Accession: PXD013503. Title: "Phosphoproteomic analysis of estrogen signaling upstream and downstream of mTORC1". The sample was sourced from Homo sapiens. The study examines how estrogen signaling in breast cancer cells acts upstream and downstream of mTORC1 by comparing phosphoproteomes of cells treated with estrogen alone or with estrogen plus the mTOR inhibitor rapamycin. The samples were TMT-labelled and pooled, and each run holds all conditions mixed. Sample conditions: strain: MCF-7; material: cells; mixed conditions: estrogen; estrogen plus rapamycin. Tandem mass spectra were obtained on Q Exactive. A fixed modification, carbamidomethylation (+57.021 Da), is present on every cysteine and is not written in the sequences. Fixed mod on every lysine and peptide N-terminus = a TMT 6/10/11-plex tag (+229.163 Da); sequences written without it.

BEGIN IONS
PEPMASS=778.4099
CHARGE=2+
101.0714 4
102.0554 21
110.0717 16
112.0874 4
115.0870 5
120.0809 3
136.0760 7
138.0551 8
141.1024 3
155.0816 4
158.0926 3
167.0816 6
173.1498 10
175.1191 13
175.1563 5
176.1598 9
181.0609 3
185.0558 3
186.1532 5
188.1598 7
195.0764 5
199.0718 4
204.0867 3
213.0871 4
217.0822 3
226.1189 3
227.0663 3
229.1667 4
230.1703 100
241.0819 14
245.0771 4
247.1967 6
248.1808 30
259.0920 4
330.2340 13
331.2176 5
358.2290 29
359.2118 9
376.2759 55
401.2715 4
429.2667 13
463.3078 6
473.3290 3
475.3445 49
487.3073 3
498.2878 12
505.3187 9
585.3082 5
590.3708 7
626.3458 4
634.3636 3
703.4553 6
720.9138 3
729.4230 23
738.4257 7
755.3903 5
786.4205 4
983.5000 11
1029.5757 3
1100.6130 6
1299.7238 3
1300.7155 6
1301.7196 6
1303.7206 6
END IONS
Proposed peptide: QAS(ph)QELDVK
Reliability: very strong, 99%
Theoretical neutral mass: 1554.8060 Da; Explained intensity: 56%; From protein: Transcriptional regulator ATRX (ATRX, P46100); Taxon: Homo sapiens; Measured neutral mass: 1554.805 Da
Peak assignments: 376.2759 is y1, 475.3445 is y2, 590.3708 is y3, 703.4553 is y4, 358.2290 is b1, 429.2667 is b2, 1029.5757 is y7-H3PO4, 1100.6130 is y8-H3PO4, 498.2878 is b3-H3PO4, 626.3458 is b4-H3PO4, 755.3903 is b5-H3PO4, 983.5000 is b7-H3PO4, 330.2340 is a1, 401.2715 is a2, 729.4230 is prec-H3PO4++, 101.0714 is imm. Q, 102.0554 is imm. E, 230.1703 is intact tag